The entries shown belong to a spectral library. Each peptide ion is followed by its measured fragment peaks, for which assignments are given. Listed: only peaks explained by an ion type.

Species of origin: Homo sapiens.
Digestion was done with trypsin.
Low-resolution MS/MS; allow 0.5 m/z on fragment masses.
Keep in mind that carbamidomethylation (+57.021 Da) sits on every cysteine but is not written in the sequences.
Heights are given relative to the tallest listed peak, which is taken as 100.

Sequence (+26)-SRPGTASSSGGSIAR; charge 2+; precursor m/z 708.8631
mz[488.4]=5 "y11-H2O^2"
mz[565.4]=6 "y13-H2O^2"
mz[574.5]=14 "y13^2"
mz[652.3]=15 "y14^2"
mz[700.1]=100 "prec-H2O^2"
mz[821.5]=6 "y9"
mz[822.6]=2 "y9 M+1"
mz[993.6]=3 "y11"
mz[994.5]=2 "y11 M+1"
mz[1040.4]=3 "b12-H2O"
mz[1058.8]=4 "b12"
mz[1147.6]=57 "y13"
mz[1148.6]=23 "y13 M+1"
mz[1171.5]=3 "b13"
mz[1242.8]=5 "b14"
mz[1243.7]=5 "b14 M+1"
Confidence in the match: 85%